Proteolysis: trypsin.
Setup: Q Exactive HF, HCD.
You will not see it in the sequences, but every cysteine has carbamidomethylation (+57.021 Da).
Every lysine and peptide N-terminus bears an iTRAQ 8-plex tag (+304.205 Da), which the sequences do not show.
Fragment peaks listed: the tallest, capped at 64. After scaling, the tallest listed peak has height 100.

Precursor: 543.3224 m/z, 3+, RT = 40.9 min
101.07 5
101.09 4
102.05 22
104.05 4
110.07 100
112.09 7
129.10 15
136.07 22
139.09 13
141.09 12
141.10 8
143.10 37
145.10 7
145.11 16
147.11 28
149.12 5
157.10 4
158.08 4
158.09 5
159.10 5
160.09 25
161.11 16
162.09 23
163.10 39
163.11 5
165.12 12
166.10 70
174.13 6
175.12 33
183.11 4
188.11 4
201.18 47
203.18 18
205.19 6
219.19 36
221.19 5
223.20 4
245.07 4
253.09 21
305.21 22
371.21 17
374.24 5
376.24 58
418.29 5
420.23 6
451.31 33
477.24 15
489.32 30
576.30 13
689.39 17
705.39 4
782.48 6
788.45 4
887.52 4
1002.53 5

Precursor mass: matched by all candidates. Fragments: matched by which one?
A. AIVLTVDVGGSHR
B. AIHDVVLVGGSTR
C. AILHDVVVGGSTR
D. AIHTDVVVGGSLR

(B)

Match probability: 90%
Ion assignments: {"Imm-H": 110.07, "Imm-R-NH3": 112.09, "y1-NH3": 158.09, "y1": 175.12, "tag ion": 305.21, "b4^2+": 371.21, "b1": 376.24, "y5": 477.24, "b2": 489.32, "y6": 576.30, "y7": 689.39, "y8": 788.45, "y9": 887.52, "y10": 1002.53}